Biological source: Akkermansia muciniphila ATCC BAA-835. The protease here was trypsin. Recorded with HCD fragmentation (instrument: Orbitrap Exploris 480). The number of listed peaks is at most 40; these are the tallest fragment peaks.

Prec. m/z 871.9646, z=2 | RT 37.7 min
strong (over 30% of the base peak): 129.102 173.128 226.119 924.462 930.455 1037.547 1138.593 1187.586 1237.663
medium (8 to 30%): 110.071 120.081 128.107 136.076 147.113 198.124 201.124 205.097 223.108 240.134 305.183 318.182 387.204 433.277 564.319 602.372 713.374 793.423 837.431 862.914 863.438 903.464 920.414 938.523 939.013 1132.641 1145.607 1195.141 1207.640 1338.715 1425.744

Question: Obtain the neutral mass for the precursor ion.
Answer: Take the m/z, subtract 1.00728, multiply what remains by 2, and you get 1741.915 Da.

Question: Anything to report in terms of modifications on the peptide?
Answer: Nope.

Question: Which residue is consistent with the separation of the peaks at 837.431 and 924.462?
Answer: For a gap of 87.031, the match is serine (S), with residue mass 87.032.

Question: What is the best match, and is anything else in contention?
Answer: FGISTVTISSWMKASK (0.99)

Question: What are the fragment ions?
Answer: y10 (1138.59), y1-H2O (129.10), y8 (924.46), y9 (1037.55), y11 (1237.66), internal IS-CO (173.13), y13 (1425.74), internal IS (201.12), y4 (433.28), y12 (1338.72), y7 (837.43), y13^2 (713.37), b2 (205.10), imm F (120.08), y5 (564.32), b3 (318.18), y3 (305.18), y1 (147.11), b4-H2O (387.20)

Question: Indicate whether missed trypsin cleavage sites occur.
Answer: 1 in total, after K13.